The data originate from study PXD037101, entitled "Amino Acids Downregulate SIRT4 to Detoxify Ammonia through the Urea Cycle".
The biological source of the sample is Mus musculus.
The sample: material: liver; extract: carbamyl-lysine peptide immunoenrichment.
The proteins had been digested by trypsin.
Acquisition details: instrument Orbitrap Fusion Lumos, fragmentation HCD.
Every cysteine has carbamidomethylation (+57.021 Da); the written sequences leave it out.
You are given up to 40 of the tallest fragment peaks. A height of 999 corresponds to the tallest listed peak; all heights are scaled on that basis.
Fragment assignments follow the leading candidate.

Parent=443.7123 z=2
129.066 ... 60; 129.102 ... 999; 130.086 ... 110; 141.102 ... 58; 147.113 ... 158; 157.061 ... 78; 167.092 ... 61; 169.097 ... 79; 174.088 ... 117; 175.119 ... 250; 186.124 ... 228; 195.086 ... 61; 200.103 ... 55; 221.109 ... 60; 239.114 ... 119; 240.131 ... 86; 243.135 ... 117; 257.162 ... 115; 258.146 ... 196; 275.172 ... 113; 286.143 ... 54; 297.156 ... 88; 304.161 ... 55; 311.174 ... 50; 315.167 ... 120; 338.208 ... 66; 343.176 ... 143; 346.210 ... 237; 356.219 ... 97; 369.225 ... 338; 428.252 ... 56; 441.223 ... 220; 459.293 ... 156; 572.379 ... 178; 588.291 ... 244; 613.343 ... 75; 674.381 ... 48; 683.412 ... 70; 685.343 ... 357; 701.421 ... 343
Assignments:
m/z 175.119: y1 +R
m/z 304.161: y2 +E
m/z 441.223: y3 +H
m/z 588.291: y4 +F
m/z 685.343: y5 +P
m/z 343.176: y5(2+)
m/z 174.088: a2
ID: NSPFHER
Confidence in the match: 99%
Alternative assignments: none
Precursor error: +0.8 ppm | Share of listed intensity explained: 23% | Cleavages seen: 5 of 6 | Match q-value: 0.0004 | Protein: Vitamin K-dependent gamma-carboxylase (Ggcx, Q9QYC7) | Stretches of unproven order: N1-S2